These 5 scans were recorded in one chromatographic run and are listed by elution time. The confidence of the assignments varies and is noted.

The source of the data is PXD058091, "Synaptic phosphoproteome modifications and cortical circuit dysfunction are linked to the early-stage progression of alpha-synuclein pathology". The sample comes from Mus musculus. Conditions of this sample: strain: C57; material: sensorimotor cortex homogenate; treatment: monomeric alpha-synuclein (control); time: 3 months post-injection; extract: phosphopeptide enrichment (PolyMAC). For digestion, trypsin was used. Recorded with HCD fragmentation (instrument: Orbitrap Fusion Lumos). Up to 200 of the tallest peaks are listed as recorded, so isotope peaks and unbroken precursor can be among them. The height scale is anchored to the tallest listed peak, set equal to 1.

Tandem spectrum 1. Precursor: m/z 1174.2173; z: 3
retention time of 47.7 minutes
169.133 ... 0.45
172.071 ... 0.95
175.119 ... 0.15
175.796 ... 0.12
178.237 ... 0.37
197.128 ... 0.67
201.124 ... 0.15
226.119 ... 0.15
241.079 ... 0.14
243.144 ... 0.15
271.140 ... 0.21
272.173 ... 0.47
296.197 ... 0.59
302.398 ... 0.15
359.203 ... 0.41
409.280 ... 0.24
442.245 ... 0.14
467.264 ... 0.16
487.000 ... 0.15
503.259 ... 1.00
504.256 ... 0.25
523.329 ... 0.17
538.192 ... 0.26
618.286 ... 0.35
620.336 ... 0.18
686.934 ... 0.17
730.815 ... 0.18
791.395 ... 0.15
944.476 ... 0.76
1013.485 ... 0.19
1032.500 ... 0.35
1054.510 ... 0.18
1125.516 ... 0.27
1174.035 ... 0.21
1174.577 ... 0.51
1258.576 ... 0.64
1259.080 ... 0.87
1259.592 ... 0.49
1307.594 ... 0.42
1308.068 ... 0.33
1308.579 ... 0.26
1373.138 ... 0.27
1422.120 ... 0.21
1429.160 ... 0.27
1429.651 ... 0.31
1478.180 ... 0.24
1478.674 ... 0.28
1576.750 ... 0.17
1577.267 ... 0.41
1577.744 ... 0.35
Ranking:
- GNVPVVLNNPY[Phospho]SENEQSPASGKQSPTKN[Deamidated]GSPSR: likely
Ion assignments:
y1+: 175.119
y3+: 359.203
y5+: 503.259
y6+: 618.286
y9+: 944.476
y24++: 1307.594
y27++: 1478.180
b2+: 172.071
b3+: 271.140
b5+: 467.264
y10-H2O+: 1013.485
y16-H2O++: 791.395
a3+: 243.144
int VPV: 296.197
int PVVL: 409.280
y27++ M+1: 1478.674

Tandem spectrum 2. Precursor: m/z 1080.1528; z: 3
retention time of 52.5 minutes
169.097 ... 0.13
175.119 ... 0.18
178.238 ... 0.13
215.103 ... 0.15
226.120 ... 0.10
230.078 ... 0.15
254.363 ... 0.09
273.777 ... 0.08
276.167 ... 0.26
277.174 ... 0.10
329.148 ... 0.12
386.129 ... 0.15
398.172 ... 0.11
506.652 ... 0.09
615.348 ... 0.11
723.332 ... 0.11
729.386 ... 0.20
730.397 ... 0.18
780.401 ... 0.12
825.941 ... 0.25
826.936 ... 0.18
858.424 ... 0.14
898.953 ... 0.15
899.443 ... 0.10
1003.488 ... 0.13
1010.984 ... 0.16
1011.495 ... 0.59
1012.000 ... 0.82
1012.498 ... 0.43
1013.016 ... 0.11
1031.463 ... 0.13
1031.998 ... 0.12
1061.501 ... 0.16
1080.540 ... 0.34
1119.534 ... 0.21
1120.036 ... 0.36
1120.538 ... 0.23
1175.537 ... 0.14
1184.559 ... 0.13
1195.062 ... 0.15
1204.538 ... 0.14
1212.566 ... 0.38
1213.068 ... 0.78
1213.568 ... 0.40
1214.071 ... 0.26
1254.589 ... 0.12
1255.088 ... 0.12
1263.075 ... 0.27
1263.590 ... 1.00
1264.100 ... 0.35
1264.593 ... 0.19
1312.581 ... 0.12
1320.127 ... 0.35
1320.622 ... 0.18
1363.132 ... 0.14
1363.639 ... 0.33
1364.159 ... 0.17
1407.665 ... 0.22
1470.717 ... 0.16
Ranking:
- VDNSSLTGESEPQ[Deamidated]TRSPEFT[Phospho]HENPLETR: likely
Ion assignments:
y1+: 175.119
y2+: 276.167
y5+: 615.348
y6+: 729.386
y7+: 858.424
b2+: 215.103
b3+: 329.148
y17-H3PO4++: 1011.495
y19-H3PO4++: 1119.534
y21-H3PO4++: 1212.566
y22-H3PO4++: 1263.075
y24-H3PO4++: 1363.132
b4-H2O+: 398.172
y17-H3PO4++ M+1: 1012.000
y17-H3PO4++ M+2: 1012.498
y19-H3PO4++ M+1: 1120.036
y19-H3PO4++ M+2: 1120.538
y21-H3PO4++ M+1: 1213.068
y21-H3PO4++ M+2: 1213.568
y21-H3PO4++ M+3: 1214.071
y24-H3PO4++ M+1: 1363.639

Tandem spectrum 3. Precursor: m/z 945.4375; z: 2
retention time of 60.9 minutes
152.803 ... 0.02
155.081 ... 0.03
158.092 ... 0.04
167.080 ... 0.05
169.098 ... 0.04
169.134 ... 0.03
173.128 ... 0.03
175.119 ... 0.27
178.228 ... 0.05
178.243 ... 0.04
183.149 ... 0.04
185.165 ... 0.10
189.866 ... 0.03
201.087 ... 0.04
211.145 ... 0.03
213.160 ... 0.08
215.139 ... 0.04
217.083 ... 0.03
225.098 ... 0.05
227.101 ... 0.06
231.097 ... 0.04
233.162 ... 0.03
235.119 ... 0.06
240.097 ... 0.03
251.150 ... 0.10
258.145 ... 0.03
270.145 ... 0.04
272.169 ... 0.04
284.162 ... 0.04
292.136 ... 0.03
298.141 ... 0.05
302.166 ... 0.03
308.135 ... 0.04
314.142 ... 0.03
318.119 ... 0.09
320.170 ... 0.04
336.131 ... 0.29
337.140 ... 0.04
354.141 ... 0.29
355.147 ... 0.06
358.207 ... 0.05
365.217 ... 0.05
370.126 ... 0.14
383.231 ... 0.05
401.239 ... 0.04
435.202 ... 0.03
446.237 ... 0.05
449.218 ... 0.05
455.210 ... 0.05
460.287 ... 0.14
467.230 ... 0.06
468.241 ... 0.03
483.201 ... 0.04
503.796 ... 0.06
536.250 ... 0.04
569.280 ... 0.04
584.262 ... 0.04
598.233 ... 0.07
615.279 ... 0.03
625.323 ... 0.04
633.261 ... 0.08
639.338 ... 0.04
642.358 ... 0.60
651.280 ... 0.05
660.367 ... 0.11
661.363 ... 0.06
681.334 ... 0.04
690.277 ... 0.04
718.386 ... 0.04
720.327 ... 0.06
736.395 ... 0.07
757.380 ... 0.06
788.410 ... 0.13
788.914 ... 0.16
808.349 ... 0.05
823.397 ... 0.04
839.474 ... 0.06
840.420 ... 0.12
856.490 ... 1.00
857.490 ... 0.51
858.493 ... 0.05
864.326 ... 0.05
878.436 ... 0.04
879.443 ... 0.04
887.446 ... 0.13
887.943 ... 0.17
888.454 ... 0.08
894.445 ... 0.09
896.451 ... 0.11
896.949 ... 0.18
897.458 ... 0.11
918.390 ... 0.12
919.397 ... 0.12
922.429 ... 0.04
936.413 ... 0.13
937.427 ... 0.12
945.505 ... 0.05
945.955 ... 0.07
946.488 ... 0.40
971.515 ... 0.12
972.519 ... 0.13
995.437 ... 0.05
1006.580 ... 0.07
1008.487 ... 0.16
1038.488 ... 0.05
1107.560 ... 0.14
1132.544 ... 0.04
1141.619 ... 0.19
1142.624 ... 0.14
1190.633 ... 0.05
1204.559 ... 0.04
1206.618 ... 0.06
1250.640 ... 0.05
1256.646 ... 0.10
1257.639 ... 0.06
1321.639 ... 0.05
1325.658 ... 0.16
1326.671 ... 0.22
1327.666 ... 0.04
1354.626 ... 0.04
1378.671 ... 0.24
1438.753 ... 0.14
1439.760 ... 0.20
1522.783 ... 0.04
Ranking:
- ESHLS[Phospho]N[Deamidated]GLDPVAETAIR: probable
Ion assignments:
y1+: 175.119
y4+: 460.287
y6+: 660.367
y8+: 856.490
y9+: 971.515
y11+: 1141.619
y12+: 1256.646
b2+: 217.083
b3+: 354.141
b12++: 651.280
y1-NH3+: 158.092
y6-H2O+: 642.358
y13-H3PO4+: 1325.658
y14-H3PO4+: 1438.753
y15-H3PO4++: 788.410
b3-H2O+: 336.131
b4-H2O+: 449.218
b5-H3PO4+: 536.250
precursor-H3PO4++: 896.451
int AE: 201.087
int SH: 225.098
int ET: 231.097
int HL: 251.150
b3+ M+1: 355.147
y15-H3PO4++ M+1: 788.914
y8+ M+1: 857.490
y8+ M+2: 858.493
precursor-H3PO4++ M+1: 896.949
precursor-H3PO4++ M+2: 897.458
y9+ M+1: 972.519
y11+ M+1: 1142.624
y12+ M+1: 1257.639
y13-H3PO4+ M+1: 1326.671
y13-H3PO4+ M+2: 1327.666
y14-H3PO4+ M+1: 1439.760

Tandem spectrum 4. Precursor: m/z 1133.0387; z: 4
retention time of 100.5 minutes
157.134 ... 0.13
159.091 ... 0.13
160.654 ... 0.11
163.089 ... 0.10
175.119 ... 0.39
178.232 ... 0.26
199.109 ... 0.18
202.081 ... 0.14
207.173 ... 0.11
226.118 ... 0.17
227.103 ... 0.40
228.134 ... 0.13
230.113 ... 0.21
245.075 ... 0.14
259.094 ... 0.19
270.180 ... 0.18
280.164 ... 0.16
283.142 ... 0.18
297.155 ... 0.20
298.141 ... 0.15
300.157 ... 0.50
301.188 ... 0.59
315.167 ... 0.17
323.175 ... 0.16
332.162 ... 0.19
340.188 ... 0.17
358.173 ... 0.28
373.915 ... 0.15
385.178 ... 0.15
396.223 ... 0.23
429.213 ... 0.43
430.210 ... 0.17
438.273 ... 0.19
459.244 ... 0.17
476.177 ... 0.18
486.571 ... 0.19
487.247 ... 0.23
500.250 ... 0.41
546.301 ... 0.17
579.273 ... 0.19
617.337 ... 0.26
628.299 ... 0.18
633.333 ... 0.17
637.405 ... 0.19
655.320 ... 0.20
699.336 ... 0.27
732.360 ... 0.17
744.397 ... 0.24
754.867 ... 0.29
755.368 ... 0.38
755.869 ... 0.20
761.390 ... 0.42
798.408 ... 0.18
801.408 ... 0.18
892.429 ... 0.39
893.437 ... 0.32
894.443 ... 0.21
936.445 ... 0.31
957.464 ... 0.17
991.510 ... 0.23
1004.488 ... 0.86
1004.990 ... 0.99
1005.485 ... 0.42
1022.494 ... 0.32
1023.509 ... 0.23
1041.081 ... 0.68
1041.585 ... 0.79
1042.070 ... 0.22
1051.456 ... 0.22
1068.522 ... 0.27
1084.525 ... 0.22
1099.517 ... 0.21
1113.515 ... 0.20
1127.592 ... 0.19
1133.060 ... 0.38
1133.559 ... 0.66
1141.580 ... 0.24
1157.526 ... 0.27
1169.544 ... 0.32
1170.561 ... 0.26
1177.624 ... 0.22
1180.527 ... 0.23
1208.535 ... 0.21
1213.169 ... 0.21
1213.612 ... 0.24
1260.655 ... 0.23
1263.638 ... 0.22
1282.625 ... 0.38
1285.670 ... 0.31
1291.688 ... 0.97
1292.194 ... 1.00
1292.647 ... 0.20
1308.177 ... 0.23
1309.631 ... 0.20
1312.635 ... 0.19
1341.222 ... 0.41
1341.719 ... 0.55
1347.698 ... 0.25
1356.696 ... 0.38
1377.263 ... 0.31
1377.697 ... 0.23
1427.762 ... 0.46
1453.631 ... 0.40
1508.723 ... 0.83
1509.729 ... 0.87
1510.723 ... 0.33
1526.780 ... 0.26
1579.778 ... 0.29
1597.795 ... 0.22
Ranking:
- IADFGFSNLFT[Phospho]PGQLLKTWC[Carbamidomethyl]GSPPYAAPELFEGKEYDGPK with an M+1 precursor: unlikely
- IADFGFS[Phospho]NLFTPGQLLKTWC[Carbamidomethyl]GSPPYAAPELFEGKEYDGPK with an M+1 precursor: unlikely
- IADFGFSNLFTPGQLLKTWC[Carbamidomethyl]GS[Phospho]PPYAAPELFEGKEYDGPK with an M+1 precursor: unlikely
The site of the modification is ambiguous.
Ion assignments, assuming the first:
y3+: 301.188
y5+: 579.273
y9+: 1022.494
y10+: 1169.544
y11+: 1282.625
y13+: 1508.723
y13++: 754.867
y14+: 1579.778
y18++: 1004.488
b3+: 300.157
b23++: 1309.631
b4-H2O+: 429.213
b12-H3PO4+: 1292.647
b20-NH3++: 1180.527
a2+: 157.134
int PGQ: 283.142
int SNL-H2O: 297.155
int APE: 298.141
int SNL: 315.167
int PYA: 332.162
int PEL: 340.188
int PPY: 358.173
int PGQL: 396.223
int PPYAA: 500.250
int PGQLLK: 637.405
immonium W: 159.091
y13++ M+1: 755.368
y13++ M+2: 755.869
y18++ M+1: 1004.990
y18++ M+2: 1005.485
y13+ M+1: 1509.729
y13+ M+2: 1510.723

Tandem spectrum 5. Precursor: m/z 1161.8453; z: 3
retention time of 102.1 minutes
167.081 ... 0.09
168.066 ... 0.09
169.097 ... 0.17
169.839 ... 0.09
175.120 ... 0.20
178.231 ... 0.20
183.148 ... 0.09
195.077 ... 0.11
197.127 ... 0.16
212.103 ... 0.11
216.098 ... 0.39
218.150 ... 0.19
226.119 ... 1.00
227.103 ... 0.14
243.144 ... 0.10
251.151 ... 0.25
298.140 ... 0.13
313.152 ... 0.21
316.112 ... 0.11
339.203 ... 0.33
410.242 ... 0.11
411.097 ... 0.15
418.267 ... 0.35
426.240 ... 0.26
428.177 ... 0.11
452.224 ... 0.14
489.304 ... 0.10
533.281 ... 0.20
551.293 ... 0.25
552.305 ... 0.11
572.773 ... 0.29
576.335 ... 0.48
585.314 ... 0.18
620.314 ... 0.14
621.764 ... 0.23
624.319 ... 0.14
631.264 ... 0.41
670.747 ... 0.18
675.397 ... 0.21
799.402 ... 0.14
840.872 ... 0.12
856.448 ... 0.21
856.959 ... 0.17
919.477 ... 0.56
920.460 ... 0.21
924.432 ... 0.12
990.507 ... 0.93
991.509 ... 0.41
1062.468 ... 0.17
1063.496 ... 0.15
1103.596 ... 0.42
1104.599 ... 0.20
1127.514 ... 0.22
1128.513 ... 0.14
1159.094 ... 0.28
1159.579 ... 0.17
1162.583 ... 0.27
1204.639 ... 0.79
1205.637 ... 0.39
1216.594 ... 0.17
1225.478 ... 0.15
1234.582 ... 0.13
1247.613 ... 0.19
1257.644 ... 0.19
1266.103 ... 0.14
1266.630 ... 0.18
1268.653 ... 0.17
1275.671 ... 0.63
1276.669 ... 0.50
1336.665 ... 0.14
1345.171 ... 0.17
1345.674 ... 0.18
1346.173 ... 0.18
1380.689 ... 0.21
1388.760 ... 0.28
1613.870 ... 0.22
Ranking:
- HLSNVS[Phospho]S[Phospho]TGS[Phospho]IDMVDSPQLATLADEVSASLAK: unlikely
- HLSNVS[Phospho]ST[Phospho]GS[Phospho]IDMVDSPQLATLADEVSASLAK: unlikely
- HLSNVSS[Phospho]T[Phospho]GS[Phospho]IDMVDSPQLATLADEVSASLAK: unlikely
- HLSNVS[Phospho]S[Phospho]T[Phospho]GSIDMVDSPQLATLADEVSASLAK: unlikely
The site of the modification is ambiguous.
Ion assignments, assuming the first:
y2+: 218.150
y4+: 418.267
y5+: 489.304
y6+: 576.335
y7+: 675.397
y9+: 919.477
y10+: 990.507
y11+: 1103.596
y11++: 552.305
y12+: 1204.639
y13+: 1275.671
y14+: 1388.760
y16+: 1613.870
b2+: 251.151
b4+: 452.224
b5+: 551.293
b5-H2O+: 533.281
b6-H3PO4+: 620.314
b11-H3PO4+: 1225.478
b12-H3PO4++: 670.747
int PQ: 226.119
int SPQ: 313.152
int ADE: 316.112
int PQL: 339.203
int PQLA: 410.242
int DSPQ: 428.177
y10+ M+1: 991.509
y11+ M+1: 1104.599
y12+ M+1: 1205.637
y13+ M+1: 1276.669